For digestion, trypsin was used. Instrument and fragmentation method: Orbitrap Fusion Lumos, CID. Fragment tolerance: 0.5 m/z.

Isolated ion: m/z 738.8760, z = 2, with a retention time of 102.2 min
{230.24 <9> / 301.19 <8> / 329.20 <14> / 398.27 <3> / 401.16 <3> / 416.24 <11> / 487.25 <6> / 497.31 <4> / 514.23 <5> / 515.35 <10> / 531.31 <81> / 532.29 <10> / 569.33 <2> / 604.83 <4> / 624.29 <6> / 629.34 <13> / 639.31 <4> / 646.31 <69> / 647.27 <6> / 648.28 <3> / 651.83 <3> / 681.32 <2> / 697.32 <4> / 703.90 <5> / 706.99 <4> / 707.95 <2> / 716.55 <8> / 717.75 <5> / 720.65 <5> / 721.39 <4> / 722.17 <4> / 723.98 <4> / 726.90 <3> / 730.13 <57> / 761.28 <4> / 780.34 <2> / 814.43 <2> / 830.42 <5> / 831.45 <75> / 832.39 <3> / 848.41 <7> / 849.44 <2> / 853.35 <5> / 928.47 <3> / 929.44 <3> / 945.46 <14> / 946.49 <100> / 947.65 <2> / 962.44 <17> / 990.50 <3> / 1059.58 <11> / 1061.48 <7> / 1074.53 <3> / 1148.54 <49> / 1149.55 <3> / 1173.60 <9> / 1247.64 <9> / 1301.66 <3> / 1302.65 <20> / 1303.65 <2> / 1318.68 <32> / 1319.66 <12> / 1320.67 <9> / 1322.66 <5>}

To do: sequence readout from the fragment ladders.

Since the precursor at m/z 738.8760 has charge 2+, its neutral mass is 1475.737 Da.

Beginning at water plus a proton (19.018), read the y ions from the C-terminus:
y(n) 531.31: +512.29 = a stretch of undetermined residues
y(n) 646.31: +115.00 = D
y(n) 761.28: +114.97 = D
y(n) 848.41: +87.13 = S
y(n) 962.44: +114.03 = N
y(n) 1061.48: +99.04 = V
y(n) 1148.54: +87.06 = S
MH+ exceeds the last y ion by 328.20, corresponding to V with the terminal +229.16

b series, reading in from the N-terminus, initial value a proton (1.007):
b1 329.20: +328.19 = V with the terminal +229.16
b2 416.24: +87.04 = S
b3 515.35: +99.11 = V
b5 716.55: +201.20 = tentatively N + S, order unknown
b6 831.45: +114.90 = D
b7 946.49: +115.04 = D
b8 1059.58: +113.09 = L/I
b9 1173.60: +114.02 = N
b10 1302.65: +129.05 = E
MH+ less water exceeds the last b ion by 156.08, corresponding to R

[TMT6plex]-VSVNSDDLNER is the matched peptide, and its calculated mass is 1475.742 Da. Note that the steps do not separate L from I.

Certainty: 99%
Marked peaks:
- y4, 531.31
- y5, 646.31
- y6, 761.28
- y7, 848.41
- y8, 962.44
- y9, 1061.48
- y10, 1148.54
- b1, 329.20
- b2, 416.24
- b3, 515.35
- b5, 716.55
- b6, 831.45
- b7, 946.49
- b8, 1059.58
- b9, 1173.60
- b10, 1302.65
- y3-NH3, 401.16
- y4-NH3, 514.23
- y7-H2O, 830.42
- y8-NH3, 945.46
- b2-H2O, 398.27
- b3-H2O, 497.31
- b6-NH3, 814.43
- b7-H2O, 928.47
- a1, 301.19
- b4 or y5-NH3, 629.34
- parent-H2O^2, 730.13
- y4 13C, 532.29
- y5 13C, 647.27
- b6 13C, 832.39
- y7 13C, 849.44
- b7 13C, 947.65
- y10 13C, 1149.55
- b10 13C, 1303.65